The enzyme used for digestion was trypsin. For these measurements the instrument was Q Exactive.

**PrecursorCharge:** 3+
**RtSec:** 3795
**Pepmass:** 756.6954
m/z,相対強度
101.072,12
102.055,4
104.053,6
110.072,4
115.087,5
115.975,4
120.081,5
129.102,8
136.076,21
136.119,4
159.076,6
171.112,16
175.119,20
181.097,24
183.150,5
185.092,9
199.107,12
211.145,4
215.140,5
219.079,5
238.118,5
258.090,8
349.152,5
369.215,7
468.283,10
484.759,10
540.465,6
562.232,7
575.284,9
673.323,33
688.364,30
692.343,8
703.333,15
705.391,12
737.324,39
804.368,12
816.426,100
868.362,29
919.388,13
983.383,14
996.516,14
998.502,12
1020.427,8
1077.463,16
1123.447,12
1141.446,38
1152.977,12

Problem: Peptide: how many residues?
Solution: 21 residues long.

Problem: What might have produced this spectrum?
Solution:
1. IPSAVGYQPTLGTDMGTM(+15.99)QER - 99%

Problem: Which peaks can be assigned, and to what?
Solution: 816.426 -> b8 | 737.324 -> y6 | 1141.446 -> y10 | 673.323 -> y6-CH4SO | 688.364 -> b7 | 868.362 -> y7 | 181.097 -> int(PT-H2O) | 136.076 -> immonium Y | 175.119 -> y1 | 1077.463 -> y10-CH4SO | 171.112 -> int(AV) | 996.516 -> b10-H2O | 983.383 -> y8 | 919.388 -> y8-CH4SO | 1123.447 -> y10-H2O | 804.368 -> y7-CH4SO | 101.072 -> immonium Q | 199.107 -> int(PT) | 468.283 -> b5 | 575.284 -> int(PSAVGY) | 185.092 -> int(PS) | 562.232 -> y4-NH3 | 369.215 -> b4 | 104.053 -> immonium M | 159.076 -> int(SA) | 183.150 -> a2 | 215.140 -> int(TL) | 349.152 -> int(GYQ) | 211.145 -> b2 | 102.055 -> immonium E